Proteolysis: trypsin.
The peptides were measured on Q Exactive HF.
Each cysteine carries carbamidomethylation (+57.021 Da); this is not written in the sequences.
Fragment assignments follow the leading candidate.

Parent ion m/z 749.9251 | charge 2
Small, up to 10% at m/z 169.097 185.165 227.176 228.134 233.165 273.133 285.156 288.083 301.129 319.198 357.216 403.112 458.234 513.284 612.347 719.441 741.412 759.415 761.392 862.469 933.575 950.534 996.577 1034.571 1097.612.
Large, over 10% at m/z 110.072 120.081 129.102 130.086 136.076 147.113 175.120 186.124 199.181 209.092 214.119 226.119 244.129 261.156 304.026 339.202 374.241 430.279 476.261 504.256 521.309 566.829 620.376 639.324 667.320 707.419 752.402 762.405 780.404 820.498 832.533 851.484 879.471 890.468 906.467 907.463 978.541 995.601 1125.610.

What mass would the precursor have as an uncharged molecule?
1497.836 Da = 2 × (m/z − 1.00728).

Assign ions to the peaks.
* 147.113 = y1 +K
* 261.156 = y2 +N
* 374.241 = y3 +L
* 521.309 = y4 +F
* 620.376 = y5 +V
* 719.441 = y6 +V
* 832.533 = y7 +I
* 995.601 = y8 +Y
* 566.829 = y9^2 +H
* 504.256 = b5
* 667.320 = b6 +Y
* 780.404 = b7 +I
* 879.471 = b8 +V
* 978.541 = b9 +V
* 1125.610 = b10 +F
* 129.102 = y1-H2O
* 130.086 = y1-NH3
* 244.129 = y2-NH3
* 357.216 = y3-NH3
* 476.261 = a5
* 639.324 = a6
* 1097.612 = a10
* 741.412 = parent-NH3^2
* 228.134 = LN internal
* 273.133 = HY-CO internal
* 301.129 = HY internal
* 513.284 = VHYI internal
* 110.072 = immonium H
* 120.081 = immonium F
* 136.076 = immonium Y

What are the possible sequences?
(-17.03)-QVGVHYIVVFLNK 99%

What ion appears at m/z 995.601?
Identity of m/z 995.601: y8 - the last 8 residues (YIVVFLNK), charge 1+.